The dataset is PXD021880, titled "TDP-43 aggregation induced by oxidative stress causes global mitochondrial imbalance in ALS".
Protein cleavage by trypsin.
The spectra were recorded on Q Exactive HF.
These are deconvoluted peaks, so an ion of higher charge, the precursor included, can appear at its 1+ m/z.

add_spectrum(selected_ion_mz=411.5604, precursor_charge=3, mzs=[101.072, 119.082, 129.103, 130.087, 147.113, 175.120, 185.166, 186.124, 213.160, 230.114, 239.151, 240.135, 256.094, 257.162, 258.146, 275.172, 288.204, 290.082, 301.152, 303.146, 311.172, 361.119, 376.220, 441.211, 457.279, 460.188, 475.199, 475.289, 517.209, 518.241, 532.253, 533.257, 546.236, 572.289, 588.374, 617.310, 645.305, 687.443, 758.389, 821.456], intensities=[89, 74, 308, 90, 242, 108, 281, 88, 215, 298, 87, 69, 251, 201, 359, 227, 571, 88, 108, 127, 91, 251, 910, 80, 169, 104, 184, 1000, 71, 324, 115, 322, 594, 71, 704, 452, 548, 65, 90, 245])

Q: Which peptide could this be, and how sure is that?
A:
  GKDC(+71.04)AVIVTQK | highly likely

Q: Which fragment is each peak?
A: 475.289 is y4, 376.220 is y3, 588.374 is y5, 546.236 is b5, 645.305 is b6, 617.310 is a6, 258.146 is y2-17, 518.241 is a5, 129.103 is y1-18, 230.114 is int. TQ, 185.166 is int. VI-28, 361.119 is int. DC(+71.04)A, 147.113 is y1, 275.172 is y2, 213.160 is int. VI, 257.162 is y2-18, 475.199 is b4, 457.279 is y4-18, 301.152 is b3, 460.188 is int. DC(+71.04)AV, 130.087 is y1-17, 758.389 is b7, 101.072 is imm. Q, 186.124 is b2, 290.082 is int. DC(+71.04), 687.443 is y6

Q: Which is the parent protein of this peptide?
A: Proteasome subunit alpha type-6 (Psma6, Q9QUM9), residues 44 to 54.